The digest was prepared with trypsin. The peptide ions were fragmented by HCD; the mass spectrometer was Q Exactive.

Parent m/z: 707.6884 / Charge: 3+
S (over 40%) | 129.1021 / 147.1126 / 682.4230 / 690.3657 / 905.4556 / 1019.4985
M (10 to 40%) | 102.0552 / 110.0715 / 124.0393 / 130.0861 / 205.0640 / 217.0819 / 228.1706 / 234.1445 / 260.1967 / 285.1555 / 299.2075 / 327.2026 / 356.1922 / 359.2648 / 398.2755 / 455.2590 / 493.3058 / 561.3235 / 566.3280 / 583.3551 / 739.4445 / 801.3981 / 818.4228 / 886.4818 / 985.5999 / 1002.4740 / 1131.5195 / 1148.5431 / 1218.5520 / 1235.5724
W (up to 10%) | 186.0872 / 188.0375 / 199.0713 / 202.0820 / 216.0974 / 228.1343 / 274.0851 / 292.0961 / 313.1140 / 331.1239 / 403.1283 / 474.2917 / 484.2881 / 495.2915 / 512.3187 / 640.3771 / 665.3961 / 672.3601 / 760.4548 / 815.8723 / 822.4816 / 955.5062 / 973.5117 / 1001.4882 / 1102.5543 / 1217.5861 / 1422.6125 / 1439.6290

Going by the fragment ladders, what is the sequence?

Neutral mass 2120.043 Da (precursor m/z 707.6884, 3+).

The y series is read from the C-terminus and starts from water plus a proton (19.018):
y1 147.1126: +128.0948 = K
y2 260.1967: +113.0841 = L/I
y3 359.2648: +99.0681 = V
y4 474.2917: +115.0269 = D
y5 561.3235: +87.0318 = S
y6 690.3657: +129.0422 = E
y7 818.4228: +128.0571 = Q
y8 905.4556: +87.0328 = S
y9 1019.4985: +114.0429 = N
y10 1148.5431: +129.0446 = E
y11 1235.5724: +87.0293 = S
y13 1439.6290: +204.0566 = a gap that could be G + M(+15.99)
MH+ exceeds the last y ion by 681.42, corresponding to an unread stretch

b series, read from the N-terminus, beginning at a proton (1.007):
b2 228.1706: +227.1633 = a gap that could be K + V
b3 299.2075: +71.0369 = A
b4 398.2755: +99.0680 = V
b5 512.3187: +114.0432 = N
b6 583.3551: +71.0364 = A
b7 682.4230: +99.0679 = V
b8 739.4445: +57.0215 = G
b9 886.4818: +147.0373 = M(+15.99)
b10 973.5117: +87.0299 = S
b11 1102.5543: +129.0426 = E

What the steps support is [gap 227.1633]AVNAVGM(ox)SENSQESDVLK; they leave the rest open. L stands for leucine or isoleucine, which have the same mass.

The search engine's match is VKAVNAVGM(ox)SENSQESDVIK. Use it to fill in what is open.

227.1633 Da is VK, whose residues add up to 227.163.
Calculated mass 2120.042 Da; observed 2120.043 Da.

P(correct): 99%
Assigned peaks: 102.06 is imm(E) | 129.10 is y1-H2O | 130.09 is y1-NH3 | 147.11 is y1 | 186.09 is internal NA | 199.07 is internal SE-H2O | 202.08 is internal NS | 205.06 is internal GM(ox) | 216.10 is internal SQ | 217.08 is internal SE | 228.13 is internal AVG | 228.17 is b2 | 260.20 is y2 | 274.09 is internal GM(ox)S-H2O | 285.16 is internal AVN | 292.10 is internal GM(ox)S | 299.21 is b3 | 313.11 is internal SEN-H2O | 331.12 is internal SEN | 356.19 is internal AVNA | 359.26 is y3 | 398.28 is b4 | 474.29 is y4 | 495.29 is b5-NH3 | 512.32 is b5 | 561.32 is y5 | 566.33 is b6-NH3 | 583.36 is b6 | 665.40 is b7-NH3 | 672.36 is y6-H2O | 682.42 is b7 | 690.37 is y6 | 739.44 is b8 | 801.40 is y7-NH3 | 815.87 is b16-NH3^2 | 818.42 is y7 | 822.48 is b9-CH4SO | 886.48 is b9 | 905.46 is y8 | 955.51 is b10-H2O | 973.51 is b10 | 1001.49 is y9-H2O | 1002.47 is y9-NH3 | 1019.50 is y9 | 1102.55 is b11 | 1131.52 is y10-NH3 | 1148.54 is y10 | 1218.55 is y11-NH3 | 1235.57 is y11 | 1422.61 is y13-NH3 | 1439.63 is y13